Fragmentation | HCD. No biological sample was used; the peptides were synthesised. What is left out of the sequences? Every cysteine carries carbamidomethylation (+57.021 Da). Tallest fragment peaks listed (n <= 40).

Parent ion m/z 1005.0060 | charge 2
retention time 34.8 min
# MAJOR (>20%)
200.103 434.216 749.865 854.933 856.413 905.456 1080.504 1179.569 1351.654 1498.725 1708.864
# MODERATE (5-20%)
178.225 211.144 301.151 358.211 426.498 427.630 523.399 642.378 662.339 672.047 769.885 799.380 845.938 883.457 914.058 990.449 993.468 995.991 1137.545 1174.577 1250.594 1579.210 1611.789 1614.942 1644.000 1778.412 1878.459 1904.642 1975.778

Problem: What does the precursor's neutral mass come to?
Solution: 2007.997 Da, i.e. (m/z − 1.00728) × 2.

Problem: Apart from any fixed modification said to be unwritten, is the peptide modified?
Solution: No, none to report.

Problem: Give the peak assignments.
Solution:
  434.216 y3
  662.339 y5
  799.380 y6
  856.413 y7
  993.468 y8
  1080.504 y9
  1179.569 y10
  1250.594 y11
  1351.654 y12
  1498.725 y13
  749.865 y13 2+
  1611.789 y14
  1708.864 y15
  854.933 y15 2+
  905.456 y16 2+
  200.103 b2
  301.151 b3
  845.938 y15-H2O 2+
  995.991 prec-H2O 2+
  211.144 PL internal
  358.211 PLF internal

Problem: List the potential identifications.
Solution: AQTPLFTAVSHGHLDCVR
Reliability: very high
Other possibilities: n/a

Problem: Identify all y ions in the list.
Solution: y3, y5, y6, y7, y8, y9, y10, y11, y12, y13, y14, y15 and y16.

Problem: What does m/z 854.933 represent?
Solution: The ion y15 2+ accounts for m/z 854.933: the last 15 residues (PLFTAVSHGHLDCVR), charge 2+.

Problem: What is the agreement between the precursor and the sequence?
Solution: Calc. m/z 1005.0047, error +1.3 ppm.